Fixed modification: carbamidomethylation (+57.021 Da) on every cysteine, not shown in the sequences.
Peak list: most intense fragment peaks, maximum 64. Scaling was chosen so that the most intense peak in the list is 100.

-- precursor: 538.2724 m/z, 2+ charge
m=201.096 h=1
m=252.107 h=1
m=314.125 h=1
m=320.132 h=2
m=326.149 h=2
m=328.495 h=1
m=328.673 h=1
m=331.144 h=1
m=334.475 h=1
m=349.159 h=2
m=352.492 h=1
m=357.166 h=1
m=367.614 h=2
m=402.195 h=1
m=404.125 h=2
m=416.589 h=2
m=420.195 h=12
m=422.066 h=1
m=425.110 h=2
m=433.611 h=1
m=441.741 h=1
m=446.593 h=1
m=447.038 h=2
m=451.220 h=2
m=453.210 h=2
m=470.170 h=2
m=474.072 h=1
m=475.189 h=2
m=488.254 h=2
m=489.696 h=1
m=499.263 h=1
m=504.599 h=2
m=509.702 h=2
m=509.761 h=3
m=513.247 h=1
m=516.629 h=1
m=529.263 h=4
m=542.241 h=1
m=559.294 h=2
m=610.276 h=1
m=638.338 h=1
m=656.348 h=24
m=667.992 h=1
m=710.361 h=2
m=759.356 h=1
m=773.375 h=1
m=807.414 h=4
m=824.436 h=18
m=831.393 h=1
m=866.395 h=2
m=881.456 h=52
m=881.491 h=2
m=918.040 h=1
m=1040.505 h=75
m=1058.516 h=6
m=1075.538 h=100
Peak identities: y(6) (488.254), y(7) +A (559.294), y(8) +P (656.348), y(8) 2+ (328.673), y(10) +PA (824.436), y(11) +G (881.456), y(12) 2+ +H (509.761), b(3) +GHG (252.107), b(4) +P (349.159), b(5) +A (420.195), b(10) (759.356), b(12) 2+ +AA (451.220), y(9)-NH3 (710.361), y(10)-NH3 (807.414), b(5)-H2O (402.195), prec-H2O 2+ (529.263), prec (1075.538)
Candidate peptides:
  GHGPAPAGGGAAR	0.99
Modifications: none
Molecular formula: C44H70N18O14
Monoisotopic mass: 1074.5319 Da
Mass error: -1.5 ppm
Explained intensity: 63%
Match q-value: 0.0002
From protein: Cold shock protein (cspC, D9HP82)
Organism: Caulobacter vibrioides
Precursor neutral mass: 1074.530 Da
Specificity: one end was not made by the enzyme

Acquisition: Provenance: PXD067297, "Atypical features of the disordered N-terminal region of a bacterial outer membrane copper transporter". Source organism: Caulobacter vibrioides NA1000. Conditions of this sample: strain: NA1000; medium: PYE. Protease for the digest: trypsin. The instrument in this experiment was timsTOF Pro.